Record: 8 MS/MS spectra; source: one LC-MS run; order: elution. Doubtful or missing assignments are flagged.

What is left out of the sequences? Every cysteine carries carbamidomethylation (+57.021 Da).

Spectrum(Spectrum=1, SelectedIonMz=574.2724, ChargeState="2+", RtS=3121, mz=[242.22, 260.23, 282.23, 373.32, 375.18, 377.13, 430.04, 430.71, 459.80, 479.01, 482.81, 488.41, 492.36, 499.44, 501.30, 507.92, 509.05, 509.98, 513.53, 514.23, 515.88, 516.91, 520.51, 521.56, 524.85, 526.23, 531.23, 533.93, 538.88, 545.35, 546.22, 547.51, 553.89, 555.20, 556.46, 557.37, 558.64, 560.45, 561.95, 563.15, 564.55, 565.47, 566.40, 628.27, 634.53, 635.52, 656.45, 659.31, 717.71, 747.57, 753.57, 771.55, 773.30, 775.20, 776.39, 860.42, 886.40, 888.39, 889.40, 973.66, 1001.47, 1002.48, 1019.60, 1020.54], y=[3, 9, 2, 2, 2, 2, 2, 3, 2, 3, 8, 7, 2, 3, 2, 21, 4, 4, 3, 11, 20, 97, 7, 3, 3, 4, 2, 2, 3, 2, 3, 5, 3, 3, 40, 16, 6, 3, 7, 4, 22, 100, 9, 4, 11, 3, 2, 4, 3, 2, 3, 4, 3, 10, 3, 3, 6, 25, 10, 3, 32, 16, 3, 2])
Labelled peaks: 260.23 y2 +LK | 373.32 y3 +I | 520.51 y4 +F | 634.53 y5 +N | 771.55 y6 +D[Cation:Na] | 516.91 y9++ +GGF | 377.13 b4 | 514.23 b5 +D[Cation:Na] | 628.27 b6 +N | 775.20 b7 +F | 888.39 b8 +I | 1001.47 b9 +L | 242.22 y2-H2O | 507.92 y9-H2O++ | 565.47 parent-H2O++ | 521.56 y4 isotope | 635.52 y5 isotope | 776.39 b7 isotope | 889.40 b8 isotope | 1002.48 b9 isotope
Peptide call: DGGFDNFILK, carrying a sodium ion in place of a proton (+21.982 Da) at an undetermined site, high

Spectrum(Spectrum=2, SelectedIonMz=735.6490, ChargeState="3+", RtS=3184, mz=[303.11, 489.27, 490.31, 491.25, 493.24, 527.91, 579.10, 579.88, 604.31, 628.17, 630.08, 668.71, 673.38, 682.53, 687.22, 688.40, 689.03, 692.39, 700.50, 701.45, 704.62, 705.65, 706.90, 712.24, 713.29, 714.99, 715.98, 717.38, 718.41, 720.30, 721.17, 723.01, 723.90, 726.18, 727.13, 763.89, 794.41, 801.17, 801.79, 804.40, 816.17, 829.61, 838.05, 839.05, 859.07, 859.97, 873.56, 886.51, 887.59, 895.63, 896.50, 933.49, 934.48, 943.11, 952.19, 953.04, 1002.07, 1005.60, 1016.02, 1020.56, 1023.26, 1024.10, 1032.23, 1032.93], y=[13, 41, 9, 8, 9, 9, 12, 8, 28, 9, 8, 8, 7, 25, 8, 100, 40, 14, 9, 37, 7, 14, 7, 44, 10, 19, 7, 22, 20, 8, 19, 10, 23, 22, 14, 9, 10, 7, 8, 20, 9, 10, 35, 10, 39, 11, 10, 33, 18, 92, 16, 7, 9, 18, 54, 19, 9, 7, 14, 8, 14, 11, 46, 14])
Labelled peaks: 489.27 y5 | 604.31 y6 +D | 804.40 y8 +AE | 933.49 y9 +E | 1020.56 y10 +S | 794.41 y15++ | 838.05 y16++ +S | 895.63 y17++ +D | 952.19 y18++ +I | 1032.23 y19++ +C | 303.11 b3 +AAC | 717.38 b7 | 701.45 b13++ | 859.07 b16++ +AED | 1016.02 b20++ | 527.91 b10-H2O++ | 692.39 b13-H2O++ | 490.31 y5 isotope
Peptide call: AACIDSVTESISEAEDATAAR, carrying a calcium ion in place of two protons (+37.947 Da) at an undetermined site, high

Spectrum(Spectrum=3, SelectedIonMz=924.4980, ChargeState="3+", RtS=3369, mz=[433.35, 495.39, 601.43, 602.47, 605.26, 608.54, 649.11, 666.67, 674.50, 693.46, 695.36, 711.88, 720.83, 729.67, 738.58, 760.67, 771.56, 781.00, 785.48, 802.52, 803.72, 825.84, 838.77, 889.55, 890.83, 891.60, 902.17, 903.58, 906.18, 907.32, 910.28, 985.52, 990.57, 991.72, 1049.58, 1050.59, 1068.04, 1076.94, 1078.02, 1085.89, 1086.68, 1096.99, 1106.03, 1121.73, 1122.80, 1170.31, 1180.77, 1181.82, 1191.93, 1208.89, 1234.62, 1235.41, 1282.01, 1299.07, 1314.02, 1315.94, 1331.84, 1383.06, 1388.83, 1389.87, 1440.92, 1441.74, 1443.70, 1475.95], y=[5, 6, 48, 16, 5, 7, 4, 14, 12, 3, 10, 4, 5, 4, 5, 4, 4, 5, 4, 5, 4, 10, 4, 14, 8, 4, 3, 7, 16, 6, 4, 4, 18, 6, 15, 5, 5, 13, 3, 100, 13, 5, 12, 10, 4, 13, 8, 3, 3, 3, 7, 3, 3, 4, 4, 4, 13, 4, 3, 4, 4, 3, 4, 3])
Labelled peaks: 433.35 y3 +EER | 674.50 y5 +LQ | 802.52 y6 +Q | 889.55 y7 +S | 990.57 y8 +T | 1121.73 y9 +M | 1331.84 y11 +PI | 666.67 y11++ | 1388.83 y12 +G | 1475.95 y13 +S | 738.58 y13++ | 838.77 y15++ +LS | 1085.89 y20++ | 601.43 b5 | 649.11 b12++ | 1440.92 b14 +SG | 825.84 b16++ +PI | 1049.58 b20++ | 1106.03 b21++ +L | 1170.31 b22++ +Q | 785.48 y6-NH3 | 602.47 b5 isotope | 991.72 y8 isotope | 1122.80 y9 isotope | 1441.74 b14 isotope
Peptide call: KLFLVPPTAQ[Deamidated]LSSGPIMTSQLQEER, moderate

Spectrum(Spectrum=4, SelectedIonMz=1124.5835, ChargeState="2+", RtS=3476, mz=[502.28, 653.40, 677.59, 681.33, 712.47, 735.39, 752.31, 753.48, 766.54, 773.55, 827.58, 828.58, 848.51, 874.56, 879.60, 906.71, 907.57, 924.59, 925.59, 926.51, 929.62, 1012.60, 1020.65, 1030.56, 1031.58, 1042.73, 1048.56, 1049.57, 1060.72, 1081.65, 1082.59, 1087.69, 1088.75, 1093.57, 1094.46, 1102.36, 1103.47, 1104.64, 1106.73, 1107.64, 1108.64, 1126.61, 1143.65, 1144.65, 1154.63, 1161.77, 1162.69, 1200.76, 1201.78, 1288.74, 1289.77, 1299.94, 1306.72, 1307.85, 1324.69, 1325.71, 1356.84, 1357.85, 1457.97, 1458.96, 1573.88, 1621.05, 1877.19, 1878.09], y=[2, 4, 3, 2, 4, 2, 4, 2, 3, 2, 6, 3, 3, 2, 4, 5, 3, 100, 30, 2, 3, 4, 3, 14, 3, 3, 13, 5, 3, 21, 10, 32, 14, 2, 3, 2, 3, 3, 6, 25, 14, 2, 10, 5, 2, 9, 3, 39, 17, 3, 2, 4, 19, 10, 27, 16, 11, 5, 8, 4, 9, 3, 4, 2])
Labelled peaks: 712.47 y6 | 827.58 y7 +N[Deamidated] | 924.59 y8 +P | 1087.69 y9 +Y | 1200.76 y10 +L | 1299.94 y11 +V | 1356.84 y12 +G | 1457.97 y13 +T | 1621.05 y14 +Y | 1048.56 b9 | 1161.77 b10 +L | 1324.69 b11 +Y | 773.55 b6-H2O | 874.56 b7-H2O | 1030.56 b9-H2O | 1143.65 b10-H2O | 1306.72 b11-H2O | 1020.65 a9 | 828.58 y7 isotope | 925.59 y8 isotope | 1049.57 b9 isotope | 1088.75 y9 isotope | 1162.69 b10 isotope | 1201.78 y10 isotope | 1307.85 b11-H2O isotope | 1325.71 b11 isotope | 1357.85 y12 isotope | 1458.96 y13 isotope
Peptide call: LYTSYYTGVLYPN[Deamidated]QLVQPK, high
Mods: deamidation on N13; Formula: C107H158N22O31; Calculated mass: 2247.1463 Da; Matched intensity: 70%; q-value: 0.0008; Order not shown by the fragments: L1-Y5, Q14-K19

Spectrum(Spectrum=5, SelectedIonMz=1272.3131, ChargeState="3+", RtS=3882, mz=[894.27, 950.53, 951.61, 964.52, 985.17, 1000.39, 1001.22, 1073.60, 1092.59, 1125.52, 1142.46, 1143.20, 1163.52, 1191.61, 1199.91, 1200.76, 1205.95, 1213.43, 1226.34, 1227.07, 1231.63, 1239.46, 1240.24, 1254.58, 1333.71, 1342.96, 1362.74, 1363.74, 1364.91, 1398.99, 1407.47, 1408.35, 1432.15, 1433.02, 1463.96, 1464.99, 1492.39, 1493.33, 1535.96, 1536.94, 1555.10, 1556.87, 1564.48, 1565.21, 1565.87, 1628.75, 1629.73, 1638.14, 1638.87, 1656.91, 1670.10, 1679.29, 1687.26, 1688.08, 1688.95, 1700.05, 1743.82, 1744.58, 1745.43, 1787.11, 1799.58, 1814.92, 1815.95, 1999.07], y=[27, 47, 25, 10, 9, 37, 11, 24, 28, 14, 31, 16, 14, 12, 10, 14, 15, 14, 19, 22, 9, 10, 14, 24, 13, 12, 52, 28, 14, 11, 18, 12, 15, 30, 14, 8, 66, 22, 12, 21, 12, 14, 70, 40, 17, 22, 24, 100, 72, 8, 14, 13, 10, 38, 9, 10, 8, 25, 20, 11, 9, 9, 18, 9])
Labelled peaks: 950.53 y8 | 1362.74 y12 | 1628.75 y14 +HE | 1999.07 y18 | 1073.60 y19++ +F | 1142.46 y20++ +H | 1191.61 y21++ +V | 1227.07 y22++ +A | 1342.96 y24++ +CA | 1407.47 y25++ +E | 1463.96 y26++ +L | 1492.39 y27++ +G | 1535.96 y28++ +S | 1564.48 y29++ +G | 1638.14 y30++ +F | 1687.26 y31++ +V | 1125.52 y31+++ | 1743.82 y32++ +L | 1814.92 b17 | 1226.34 b23++ | 1432.15 b27++ | 1565.21 b30-H2O++ | 1000.39 b10 or y18++ | 1363.74 y12 isotope | 1629.73 y14 isotope
Peptide call: VVQLVFGSGLECAAVHFPDSAHEPTVDGVQHLLQR selected as M+2, high or VVQ[Deamidated]LVFGSGLECAAVHFPDSAHEPTVDGVQHLLQR selected as M+1, very low
Deamidation and a 13C precursor both add about 1 Da.
Mods: only the fixed ones; Formula: C169H262N48O51S; Calculated mass: 3811.9104 Da; Matched intensity: 52%; Order not shown by the fragments: V1-Q3, C12-A13, P18-A21, H22-E23, P24-D27, G28-R35

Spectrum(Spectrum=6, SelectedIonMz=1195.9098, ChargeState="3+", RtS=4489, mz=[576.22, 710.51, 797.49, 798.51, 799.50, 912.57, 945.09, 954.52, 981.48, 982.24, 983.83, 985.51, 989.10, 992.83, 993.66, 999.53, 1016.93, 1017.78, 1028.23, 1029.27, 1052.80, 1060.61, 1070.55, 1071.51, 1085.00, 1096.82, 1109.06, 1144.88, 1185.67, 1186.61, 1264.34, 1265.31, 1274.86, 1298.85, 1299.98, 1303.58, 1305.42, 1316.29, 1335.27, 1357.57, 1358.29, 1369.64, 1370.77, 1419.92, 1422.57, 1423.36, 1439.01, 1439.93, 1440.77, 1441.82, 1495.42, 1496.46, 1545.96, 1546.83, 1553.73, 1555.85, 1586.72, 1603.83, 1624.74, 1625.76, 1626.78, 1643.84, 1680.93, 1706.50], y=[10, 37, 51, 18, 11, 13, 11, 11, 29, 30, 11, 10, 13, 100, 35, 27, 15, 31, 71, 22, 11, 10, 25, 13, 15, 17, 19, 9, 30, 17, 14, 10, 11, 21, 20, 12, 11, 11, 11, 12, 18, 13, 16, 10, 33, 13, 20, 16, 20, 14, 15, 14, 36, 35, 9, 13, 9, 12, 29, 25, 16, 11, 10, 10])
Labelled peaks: none made
Peptide call: unidentified

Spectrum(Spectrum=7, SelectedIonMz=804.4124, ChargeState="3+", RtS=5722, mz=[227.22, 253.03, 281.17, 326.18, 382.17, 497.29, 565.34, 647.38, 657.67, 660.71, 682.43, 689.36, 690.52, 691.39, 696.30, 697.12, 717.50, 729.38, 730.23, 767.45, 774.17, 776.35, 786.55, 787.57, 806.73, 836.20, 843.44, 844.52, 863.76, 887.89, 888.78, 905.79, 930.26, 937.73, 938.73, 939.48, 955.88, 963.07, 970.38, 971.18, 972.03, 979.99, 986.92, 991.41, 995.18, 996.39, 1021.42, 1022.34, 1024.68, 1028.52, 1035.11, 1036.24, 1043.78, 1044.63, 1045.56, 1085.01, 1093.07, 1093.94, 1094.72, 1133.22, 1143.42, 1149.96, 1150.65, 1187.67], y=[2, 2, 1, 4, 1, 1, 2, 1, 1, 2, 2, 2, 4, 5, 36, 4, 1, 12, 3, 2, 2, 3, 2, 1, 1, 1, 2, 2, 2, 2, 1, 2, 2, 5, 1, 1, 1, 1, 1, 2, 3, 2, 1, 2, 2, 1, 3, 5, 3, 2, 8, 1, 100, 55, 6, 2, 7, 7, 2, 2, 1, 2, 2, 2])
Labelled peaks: 696.30 y12++ | 844.52 y15++ +PLS | 887.89 y16++ +S | 937.73 y17++ +V | 1043.78 y19++ +PD | 1093.07 y20++ +V | 326.18 b3 +LLV | 1021.42 b10 | 729.38 b14++
Peptide call: LLVPDVSPLSPTAESLLSMFEK, carrying a potassium ion in place of a proton (+37.956 Da) at an undetermined site, low

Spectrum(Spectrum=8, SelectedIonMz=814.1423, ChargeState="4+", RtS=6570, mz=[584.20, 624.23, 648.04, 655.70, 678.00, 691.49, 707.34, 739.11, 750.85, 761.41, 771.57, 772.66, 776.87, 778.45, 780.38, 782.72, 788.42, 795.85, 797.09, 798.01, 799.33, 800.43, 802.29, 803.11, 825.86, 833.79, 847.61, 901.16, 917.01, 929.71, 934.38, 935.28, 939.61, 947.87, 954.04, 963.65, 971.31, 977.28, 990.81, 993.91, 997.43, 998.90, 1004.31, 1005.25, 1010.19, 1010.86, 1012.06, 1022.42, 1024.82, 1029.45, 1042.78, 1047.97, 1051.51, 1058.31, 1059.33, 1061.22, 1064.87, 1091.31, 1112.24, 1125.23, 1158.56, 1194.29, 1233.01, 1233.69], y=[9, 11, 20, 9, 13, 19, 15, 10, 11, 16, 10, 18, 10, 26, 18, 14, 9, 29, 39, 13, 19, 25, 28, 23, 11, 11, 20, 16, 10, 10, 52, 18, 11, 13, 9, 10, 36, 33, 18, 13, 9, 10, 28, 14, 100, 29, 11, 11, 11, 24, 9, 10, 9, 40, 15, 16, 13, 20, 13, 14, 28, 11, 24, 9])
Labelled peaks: 691.49 y6 | 847.61 y8 +GV | 934.38 y9 +S | 1058.31 y20++ | 939.61 b9 | 1125.23 b21++ | 1233.01 b24++ +ASG | 935.28 y9 isotope
Peptide call: ILVQVGEEATVGDAVCLIVDEASGVNSDEVK with a calcium ion in place of two protons (+37.947 Da) (unlocalised), low

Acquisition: Source species: Trypanosoma brucei brucei TREU927. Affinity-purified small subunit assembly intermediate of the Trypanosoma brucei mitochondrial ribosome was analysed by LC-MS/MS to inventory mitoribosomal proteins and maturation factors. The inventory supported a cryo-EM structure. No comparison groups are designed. The sample: strain: TREU927; material: affinity-purified mitoribosomal small subunit assembly intermediate. Digestion of the proteins employed trypsin. For these measurements the instrument was LTQ Orbitrap Elite. The fragment scans are low resolution (about ±0.5 m/z).